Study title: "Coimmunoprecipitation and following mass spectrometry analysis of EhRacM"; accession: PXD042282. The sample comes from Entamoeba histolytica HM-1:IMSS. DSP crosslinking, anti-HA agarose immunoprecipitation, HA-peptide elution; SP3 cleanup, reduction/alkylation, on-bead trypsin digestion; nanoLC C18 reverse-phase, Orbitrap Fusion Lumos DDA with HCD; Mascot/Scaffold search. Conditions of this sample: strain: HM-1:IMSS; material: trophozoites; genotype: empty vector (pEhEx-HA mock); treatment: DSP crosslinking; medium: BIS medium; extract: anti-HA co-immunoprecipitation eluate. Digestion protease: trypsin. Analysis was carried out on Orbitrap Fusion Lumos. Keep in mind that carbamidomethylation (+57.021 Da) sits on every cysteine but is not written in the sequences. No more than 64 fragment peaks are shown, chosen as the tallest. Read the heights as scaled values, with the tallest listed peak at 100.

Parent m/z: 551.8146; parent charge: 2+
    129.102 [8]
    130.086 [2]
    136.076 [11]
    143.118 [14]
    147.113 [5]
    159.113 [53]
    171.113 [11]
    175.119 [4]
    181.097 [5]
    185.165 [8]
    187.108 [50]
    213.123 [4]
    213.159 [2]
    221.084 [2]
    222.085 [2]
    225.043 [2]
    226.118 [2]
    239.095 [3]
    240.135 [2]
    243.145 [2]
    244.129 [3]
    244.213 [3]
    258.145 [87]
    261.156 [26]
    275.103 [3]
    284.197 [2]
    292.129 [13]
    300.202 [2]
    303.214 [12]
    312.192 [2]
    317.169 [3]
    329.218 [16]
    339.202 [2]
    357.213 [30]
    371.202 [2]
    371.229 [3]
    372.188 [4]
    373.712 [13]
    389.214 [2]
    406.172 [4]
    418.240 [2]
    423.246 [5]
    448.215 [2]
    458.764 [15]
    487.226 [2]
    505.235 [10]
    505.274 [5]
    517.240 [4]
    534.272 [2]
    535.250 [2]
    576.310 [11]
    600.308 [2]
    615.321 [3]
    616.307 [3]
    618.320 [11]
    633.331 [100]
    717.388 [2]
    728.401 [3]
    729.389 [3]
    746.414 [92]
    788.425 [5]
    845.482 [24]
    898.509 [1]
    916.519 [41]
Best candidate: SVAVIGASDRK [99%]
PTMs: none
Elemental formula: C46H83N15O16
Cleavages seen: 9 of 10
Protein match: Acetyl-CoA synthetase, putative (EHI_178960, C4LUV9)
Residues the ladder does not order: S1-V2
Peaks accounted for: 147.113 [y1], 303.214 [y2], 418.240 [y3], 505.274 [y4], 576.310 [y5], 633.331 [y6], 317.169 [y6++], 746.414 [y7], 373.712 [y7++], 845.482 [y8], 423.246 [y8++], 916.519 [y9], 458.764 [y9++], 187.108 [b2], 258.145 [b3], 357.213 [b4], 129.102 [y1-H2O], 130.086 [y1-NH3], 615.321 [y6-H2O], 616.307 [y6-NH3], 728.401 [y7-H2O], 729.389 [y7-NH3], 898.509 [y9-H2O], 240.135 [b3-H2O], 339.202 [b4-H2O], 159.113 [a2], 329.218 [a4], 143.118 [internal-VA-CO], 171.113 [internal-VA], 185.165 [internal-VI-CO], 213.159 [internal-VI], 284.197 [internal-AVI]